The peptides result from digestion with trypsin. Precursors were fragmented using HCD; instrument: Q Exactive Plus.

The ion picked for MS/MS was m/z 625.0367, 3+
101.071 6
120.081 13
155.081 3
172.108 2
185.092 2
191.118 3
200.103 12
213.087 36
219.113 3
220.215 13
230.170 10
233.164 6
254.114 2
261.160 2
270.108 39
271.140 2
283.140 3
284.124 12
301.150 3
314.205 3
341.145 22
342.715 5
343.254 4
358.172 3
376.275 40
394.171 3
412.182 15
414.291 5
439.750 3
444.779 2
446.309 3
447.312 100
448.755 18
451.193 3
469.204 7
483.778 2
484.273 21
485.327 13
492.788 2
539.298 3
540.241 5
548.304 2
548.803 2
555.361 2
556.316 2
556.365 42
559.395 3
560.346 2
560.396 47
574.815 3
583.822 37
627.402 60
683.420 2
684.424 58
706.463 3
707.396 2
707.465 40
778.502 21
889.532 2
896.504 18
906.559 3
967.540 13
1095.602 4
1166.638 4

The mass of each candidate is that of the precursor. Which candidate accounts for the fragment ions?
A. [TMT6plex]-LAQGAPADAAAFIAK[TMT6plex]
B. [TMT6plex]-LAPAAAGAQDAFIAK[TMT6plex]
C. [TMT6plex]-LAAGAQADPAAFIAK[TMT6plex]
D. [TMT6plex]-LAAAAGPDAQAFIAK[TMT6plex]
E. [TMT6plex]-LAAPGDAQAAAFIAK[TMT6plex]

Candidate D.

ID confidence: 0.99
Fragment matches:
376.275 y(1)
447.312 y(2)
560.396 y(3)
707.465 y(4)
778.502 y(5)
906.559 y(6)
343.254 b(1)
414.291 b(2)
485.327 b(3)
556.365 b(4)
627.402 b(5)
684.424 b(6)
896.504 b(8)
967.540 b(9)
1095.602 b(10)
1166.638 b(11)
889.532 y(6)-NH3
155.081 internal GP
172.108 internal AQ-CO
185.092 internal PD-CO
191.118 internal AF-CO
200.103 internal AQ
213.087 internal PD
219.113 internal AF
233.164 internal FI-CO
261.160 internal FI
270.108 internal GPD
271.140 internal AQA
284.124 internal PDA
341.145 internal AGPD
412.182 internal PDAQ
101.071 Imm-Q
120.081 Imm-F
230.170 cleaved tag